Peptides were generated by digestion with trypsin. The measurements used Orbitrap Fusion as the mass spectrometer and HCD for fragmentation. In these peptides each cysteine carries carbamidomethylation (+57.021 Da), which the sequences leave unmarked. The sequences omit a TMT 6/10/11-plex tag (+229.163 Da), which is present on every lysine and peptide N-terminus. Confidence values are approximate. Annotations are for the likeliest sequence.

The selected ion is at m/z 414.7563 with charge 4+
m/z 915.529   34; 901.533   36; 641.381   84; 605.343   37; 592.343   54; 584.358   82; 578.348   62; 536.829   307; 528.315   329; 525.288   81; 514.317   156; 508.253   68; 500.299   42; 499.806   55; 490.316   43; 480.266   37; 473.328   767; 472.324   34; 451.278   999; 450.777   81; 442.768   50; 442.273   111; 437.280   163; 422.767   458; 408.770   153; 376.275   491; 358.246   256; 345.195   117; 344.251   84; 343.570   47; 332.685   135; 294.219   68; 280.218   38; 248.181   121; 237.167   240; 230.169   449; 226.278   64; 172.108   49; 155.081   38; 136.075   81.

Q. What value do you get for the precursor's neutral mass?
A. The calculation (m/z − 1.00728) × 4 returns 1654.996 Da.

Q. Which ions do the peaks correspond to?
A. y1 +K at 376.28; y2 +P at 473.33; y2^2+ at 237.17; b1^2+ +K at 294.22; b2^2+ +Q at 358.25; b3^2+ +E at 422.77; b4^2+ +G at 451.28; b5^2+ +P at 499.81; b6^2+ +G at 528.32; b7^2+ +Q at 592.34; y3-NH3 at 584.36; y4-NH3 at 641.38; b4-H2O^2+ at 442.27; b4-NH3^2+ at 442.77; internal GP at 155.08; tag ion at 230.17

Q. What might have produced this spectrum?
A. KQEGPGQPK
Reliability: 99%